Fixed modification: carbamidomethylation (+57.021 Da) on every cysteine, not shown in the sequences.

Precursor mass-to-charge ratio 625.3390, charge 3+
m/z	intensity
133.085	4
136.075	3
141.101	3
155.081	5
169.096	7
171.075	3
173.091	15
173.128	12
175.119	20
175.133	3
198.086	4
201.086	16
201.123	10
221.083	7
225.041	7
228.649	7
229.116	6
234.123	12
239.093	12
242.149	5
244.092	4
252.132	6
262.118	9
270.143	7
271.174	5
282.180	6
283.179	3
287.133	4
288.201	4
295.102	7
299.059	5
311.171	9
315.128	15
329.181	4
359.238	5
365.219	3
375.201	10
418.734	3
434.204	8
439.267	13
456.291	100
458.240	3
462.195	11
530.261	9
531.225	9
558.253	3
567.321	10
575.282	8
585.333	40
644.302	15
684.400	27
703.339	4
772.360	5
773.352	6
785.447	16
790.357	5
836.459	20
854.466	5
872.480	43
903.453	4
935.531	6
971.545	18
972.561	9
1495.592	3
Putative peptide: AENFIQSIVSTVEPALR 99%
Theoretical neutral mass: 1872.9945 Da
Mass error: +0.3 ppm
Intensity explained: 75%
Neutral mass: 1872.995 Da
Residues whose order the peaks leave open: A1-E2, S7-I8
Explained peaks: 141.10 = internal PA-CO, 169.10 = internal PA, 173.09 = a2, 173.13 = internal SI-CO, 175.12 = y1, 201.09 = b2, 201.12 = internal SI, 228.65 = y4 2+, 229.12 = internal VE, 234.12 = internal NF-CO, 242.15 = internal IQ, 244.09 = internal EN, 262.12 = internal NF, 271.17 = y2-NH3, 282.18 = internal PAL, 287.13 = a3, 288.20 = y2, 311.17 = internal IQS-H2O, 315.13 = b3, 329.18 = internal IQS, 359.24 = y3, 375.20 = internal NFI, 434.20 = a4, 439.27 = y4-NH3, 456.29 = y4, 462.20 = b4, 558.25 = b5-NH3, 567.32 = y5-H2O, 575.28 = b5, 585.33 = y5, 684.40 = y6, 703.34 = b6, 772.36 = b7-H2O, 785.45 = y7, 854.47 = y8-H2O, 872.48 = y8, 903.45 = b8, 971.55 = y9

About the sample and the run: Sample details: genotype: wild type. Proteolytic enzyme: trypsin. Acquired with HCD fragmentation.